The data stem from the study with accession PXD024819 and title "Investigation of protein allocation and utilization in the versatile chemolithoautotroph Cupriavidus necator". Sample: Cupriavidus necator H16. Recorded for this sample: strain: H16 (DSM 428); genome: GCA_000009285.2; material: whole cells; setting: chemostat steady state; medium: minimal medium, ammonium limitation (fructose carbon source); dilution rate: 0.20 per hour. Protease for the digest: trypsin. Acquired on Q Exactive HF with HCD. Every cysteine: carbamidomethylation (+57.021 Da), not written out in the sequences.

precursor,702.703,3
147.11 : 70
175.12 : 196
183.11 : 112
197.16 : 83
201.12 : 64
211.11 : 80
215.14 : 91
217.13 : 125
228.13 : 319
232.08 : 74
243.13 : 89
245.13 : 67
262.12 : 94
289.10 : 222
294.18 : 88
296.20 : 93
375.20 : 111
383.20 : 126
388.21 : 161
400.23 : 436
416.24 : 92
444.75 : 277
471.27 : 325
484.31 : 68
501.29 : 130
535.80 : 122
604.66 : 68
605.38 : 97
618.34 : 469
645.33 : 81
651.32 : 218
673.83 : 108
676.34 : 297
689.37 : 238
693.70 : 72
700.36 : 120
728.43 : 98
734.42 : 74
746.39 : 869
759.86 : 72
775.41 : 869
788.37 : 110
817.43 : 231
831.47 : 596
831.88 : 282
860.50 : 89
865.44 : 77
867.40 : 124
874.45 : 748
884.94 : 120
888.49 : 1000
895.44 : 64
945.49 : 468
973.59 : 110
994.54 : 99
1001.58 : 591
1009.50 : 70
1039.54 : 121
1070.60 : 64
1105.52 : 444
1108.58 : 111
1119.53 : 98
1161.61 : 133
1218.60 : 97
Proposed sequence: RFDVSAVLICAGAGAFAPQR
Estimated confidence: confident
Chemical formula: C93H148N28O26S
Theoretical neutral mass: 2105.0840 Da
Source protein: Ferredoxin--NADP reductase 1 (H16_A1199, Q0KCD1)
Species: Cupriavidus necator
Identified fragments:
175.12	y1
232.08	int CA
289.10	int CAG
383.20	y3-NH3
388.21	b7 2+
400.23	y3
444.75	b8 2+
471.27	y4
501.29	b9 2+
618.34	y5
645.33	b12 2+
676.34	b6
689.37	y6
700.36	b14-H2O 2+
746.39	y7
775.41	b7
817.43	y8
860.50	a8
874.45	y9
888.49	b8
945.49	y10
1001.58	b9
1105.52	y11
1161.61	b10
1218.60	y12